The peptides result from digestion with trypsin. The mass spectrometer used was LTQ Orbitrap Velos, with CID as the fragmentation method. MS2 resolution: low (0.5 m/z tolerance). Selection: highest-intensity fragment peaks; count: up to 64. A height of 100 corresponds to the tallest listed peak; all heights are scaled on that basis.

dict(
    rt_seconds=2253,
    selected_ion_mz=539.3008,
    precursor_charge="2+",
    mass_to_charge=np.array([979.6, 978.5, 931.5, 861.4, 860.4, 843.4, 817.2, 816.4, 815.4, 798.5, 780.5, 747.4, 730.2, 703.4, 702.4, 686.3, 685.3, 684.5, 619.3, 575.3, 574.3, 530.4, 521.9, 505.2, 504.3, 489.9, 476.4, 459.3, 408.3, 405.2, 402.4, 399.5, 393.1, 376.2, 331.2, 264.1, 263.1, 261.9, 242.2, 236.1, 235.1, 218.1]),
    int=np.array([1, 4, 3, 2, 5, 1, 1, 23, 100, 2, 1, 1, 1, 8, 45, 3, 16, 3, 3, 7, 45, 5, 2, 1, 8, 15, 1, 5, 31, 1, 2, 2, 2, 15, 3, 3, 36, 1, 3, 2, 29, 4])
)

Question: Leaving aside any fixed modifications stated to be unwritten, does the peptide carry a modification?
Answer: None.

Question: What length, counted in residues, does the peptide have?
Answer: 9 residues in total.

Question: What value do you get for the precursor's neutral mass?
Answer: 1076.587 Da, obtained as 2 × (m/z − 1.00728).

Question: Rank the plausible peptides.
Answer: YVLQAQIDK
Assignment confidence: firm, 98%

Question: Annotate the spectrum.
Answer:
| m/z | ion |
|---|---|
| 235.1 | a2 |
| 263.1 | b2 |
| 376.2 | b3 |
| 408.3 | y7^2+ |
| 504.3 | b4 |
| 505.2 | b4 M+1 |
| 530.4 | prec-H2O^2+ |
| 574.3 | y5 |
| 575.3 | b5 |
| 684.5 | y6-H2O |
| 685.3 | b6-H2O or y6-NH3 |
| 702.4 | y6 |
| 703.4 | b6 |
| 815.4 | y7 |
| 931.5 | b8 |

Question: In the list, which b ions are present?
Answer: b2, b3, b4, b5, b6 and b8.

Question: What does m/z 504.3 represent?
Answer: m/z 504.3 is identified as b4, representing the first 4 residues (YVLQ), charge 1+.

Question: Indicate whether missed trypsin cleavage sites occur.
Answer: No missed cleavages.

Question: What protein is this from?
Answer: Transient receptor potential cation channel subfamily C member 6 (TRPC6, A0A8D1N157), residues 874 to 882; it is shared, with other genes numbering 5.